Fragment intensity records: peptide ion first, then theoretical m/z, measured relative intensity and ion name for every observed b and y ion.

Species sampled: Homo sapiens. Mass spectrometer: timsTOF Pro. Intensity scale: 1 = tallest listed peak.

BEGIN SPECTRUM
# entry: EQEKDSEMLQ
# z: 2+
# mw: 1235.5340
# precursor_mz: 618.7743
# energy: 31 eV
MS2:
(260.16, 1.00) (y2+)
(387.15, 0.33) (b3+)
(630.27, 0.22) (b5+)
(717.30, 0.21) (b6+)
(846.35, 0.36) (b7+)
(850.40, 0.97) (y7+)
(977.39, 0.15) (b8+)
(979.44, 0.45) (y8+)
(1090.47, 0.45) (b9+)
END SPECTRUM

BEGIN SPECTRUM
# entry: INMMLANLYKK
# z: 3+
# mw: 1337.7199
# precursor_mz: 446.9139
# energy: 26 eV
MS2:
(359.17, 0.44) (b3+)
(438.27, 0.74) (y3+)
(556.30, 0.69) (y9++)
(613.33, 1.00) (y10++)
(665.40, 0.35) (y5+)
(674.34, 0.51) (b6+)
(736.44, 0.35) (y6+)
(849.52, 0.47) (y7+)
(980.56, 0.16) (y8+)
END SPECTRUM

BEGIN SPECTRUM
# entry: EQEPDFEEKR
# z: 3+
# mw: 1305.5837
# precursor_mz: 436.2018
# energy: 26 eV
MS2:
(258.11, 0.21) (b2+)
(303.21, 0.44) (y2+)
(354.69, 0.32) (y5++)
(412.20, 0.71) (y6++)
(432.26, 0.50) (y3+)
(460.73, 0.99) (y7++)
(525.25, 0.36) (y8++)
(561.30, 1.00) (y4+)
(708.37, 0.34) (y5+)
(823.39, 0.27) (y6+)
(920.45, 0.36) (y7+)
END SPECTRUM

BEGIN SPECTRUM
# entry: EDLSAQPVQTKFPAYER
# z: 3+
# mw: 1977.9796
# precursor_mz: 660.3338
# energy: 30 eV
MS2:
(245.08, 0.18) (b2+)
(358.16, 0.26) (b3+)
(445.19, 0.34) (b4+)
(506.27, 0.08) (y8++)
(516.23, 0.27) (b5+)
(538.26, 0.29) (y4+)
(570.30, 0.45) (y9++)
(619.83, 0.32) (y10++)
(635.31, 0.74) (y5+)
(644.29, 0.24) (b6+)
(668.36, 0.89) (y11++)
(721.37, 0.14) (b13++)
(732.39, 0.34) (y12++)
(767.90, 1.00) (y13++)
(782.38, 0.24) (y6+)
(811.42, 0.72) (y14++)
(867.96, 0.54) (y15++)
(910.48, 0.38) (y7+)
(925.48, 0.36) (y16++)
(1011.53, 0.34) (y8+)
(1069.52, 0.31) (b10+)
(1139.58, 0.09) (y9+)
(1335.71, 0.21) (y11+)
END SPECTRUM

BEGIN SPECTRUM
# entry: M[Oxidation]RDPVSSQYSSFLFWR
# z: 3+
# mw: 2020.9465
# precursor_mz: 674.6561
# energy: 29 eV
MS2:
(540.74, 1.00) (b9++)
(615.29, 0.87) (b5+)
(621.35, 0.28) (y4+)
(702.32, 0.50) (b6+)
(768.42, 0.50) (y5+)
(789.36, 0.55) (b7+)
(831.39, 0.54) (b14++)
(855.45, 0.20) (y6+)
(917.41, 0.60) (b8+)
(942.48, 0.18) (y7+)
END SPECTRUM

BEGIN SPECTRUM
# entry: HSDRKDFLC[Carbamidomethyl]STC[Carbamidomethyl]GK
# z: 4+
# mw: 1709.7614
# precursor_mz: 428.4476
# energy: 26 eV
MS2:
(225.10, 0.50) (b2+)
(364.16, 0.53) (y3+)
(370.18, 1.00) (b6++)
(465.21, 0.62) (y4+)
(500.25, 0.47) (b8++)
(544.23, 0.48) (y9++)
(552.24, 0.68) (y5+)
(712.28, 0.61) (y6+)
(739.35, 0.57) (b6+)
(886.42, 0.64) (b7+)
END SPECTRUM

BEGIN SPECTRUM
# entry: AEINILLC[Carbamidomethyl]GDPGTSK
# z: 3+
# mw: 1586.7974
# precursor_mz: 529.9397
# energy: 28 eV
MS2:
(428.21, 0.89) (b4+)
(489.27, 1.00) (y5+)
(541.30, 0.89) (b5+)
(661.32, 0.72) (y7+)
(934.43, 0.44) (y9+)
END SPECTRUM

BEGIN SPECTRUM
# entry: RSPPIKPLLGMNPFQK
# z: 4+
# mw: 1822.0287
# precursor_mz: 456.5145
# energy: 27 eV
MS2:
(275.17, 1.00) (y2+)
(276.17, 0.88) (b5++)
(341.19, 0.37) (b3+)
(388.74, 0.53) (b7++)
(422.24, 0.60) (y3+)
(438.25, 0.90) (b4+)
(445.28, 0.65) (b8++)
(501.83, 0.71) (b9++)
(519.29, 0.52) (y4+)
(530.34, 0.61) (b10++)
(551.33, 0.51) (b5+)
(595.86, 0.56) (b11++)
(633.34, 0.65) (y5+)
(652.88, 0.54) (b12++)
(679.42, 0.77) (b6+)
(764.38, 0.60) (y6+)
(889.56, 0.60) (b8+)
(934.48, 0.56) (y8+)
END SPECTRUM

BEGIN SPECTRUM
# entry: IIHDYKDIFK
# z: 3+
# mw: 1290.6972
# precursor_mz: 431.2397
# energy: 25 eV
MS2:
(294.18, 0.44) (y2+)
(407.23, 0.40) (y6++)
(522.29, 0.21) (y4+)
(533.27, 1.00) (y8++)
(589.81, 0.88) (y9++)
(650.39, 0.50) (y5+)
(813.45, 0.33) (y6+)
(885.45, 0.53) (b7+)
(928.48, 0.29) (y7+)
(1065.54, 0.07) (y8+)
END SPECTRUM

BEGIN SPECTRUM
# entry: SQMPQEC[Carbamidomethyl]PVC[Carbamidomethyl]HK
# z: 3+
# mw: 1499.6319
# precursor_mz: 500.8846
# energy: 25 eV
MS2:
(444.19, 0.19) (b4+)
(444.20, 0.32) (y3+)
(465.20, 0.61) (y7++)
(543.27, 0.44) (y4+)
(572.25, 0.22) (b5+)
(577.76, 1.00) (y9++)
(640.32, 0.51) (y5+)
(643.28, 0.46) (y10++)
(701.29, 0.20) (b6+)
(800.35, 0.10) (y6+)
(861.32, 0.39) (b7+)
(929.40, 0.52) (y7+)
(1057.44, 0.33) (b9+)
(1057.46, 0.40) (y8+)
(1154.51, 0.19) (y9+)
END SPECTRUM

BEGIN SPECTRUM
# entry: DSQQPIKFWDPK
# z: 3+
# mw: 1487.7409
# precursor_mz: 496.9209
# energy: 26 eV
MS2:
(244.17, 0.77) (y2+)
(331.12, 0.41) (b3+)
(410.72, 0.53) (y6++)
(515.79, 0.74) (y8++)
(545.27, 0.36) (y4+)
(579.82, 0.27) (y9++)
(687.36, 1.00) (y11++)
(692.34, 0.33) (y5+)
(797.42, 0.57) (b7+)
(820.44, 0.28) (y6+)
(933.52, 0.48) (y7+)
(1030.57, 0.28) (y8+)
END SPECTRUM

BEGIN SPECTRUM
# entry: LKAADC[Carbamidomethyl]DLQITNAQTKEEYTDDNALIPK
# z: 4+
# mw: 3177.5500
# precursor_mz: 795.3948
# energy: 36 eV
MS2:
(244.17, 0.42) (y2+)
(357.25, 0.61) (y3+)
(384.26, 0.43) (b4+)
(387.68, 0.41) (b7++)
(499.29, 0.51) (b5+)
(508.25, 0.64) (b9++)
(541.37, 0.14) (y5+)
(564.79, 0.76) (b10++)
(575.29, 0.61) (y10++)
(655.41, 0.49) (y6+)
(659.32, 0.52) (b6+)
(707.85, 0.55) (b13++)
(770.44, 0.49) (y7+)
(771.88, 0.57) (b14++)
(774.35, 0.48) (b7+)
(818.91, 0.30) (y14++)
(882.94, 0.67) (y15++)
(885.47, 0.34) (y8+)
(886.45, 0.55) (b16++)
(887.43, 0.50) (b8+)
(918.45, 0.57) (y16++)
(975.48, 0.45) (y17++)
(986.52, 0.32) (y9+)
(1015.49, 0.46) (b9+)
(1015.50, 0.26) (b18++)
(1026.00, 1.00) (y18++)
(1082.54, 0.65) (y19++)
(1097.03, 0.38) (b19++)
(1128.57, 0.36) (b10+)
(1146.57, 0.56) (y20++)
(1149.58, 0.29) (y10+)
(1229.62, 0.49) (b11+)
(1407.66, 0.32) (y12+)
END SPECTRUM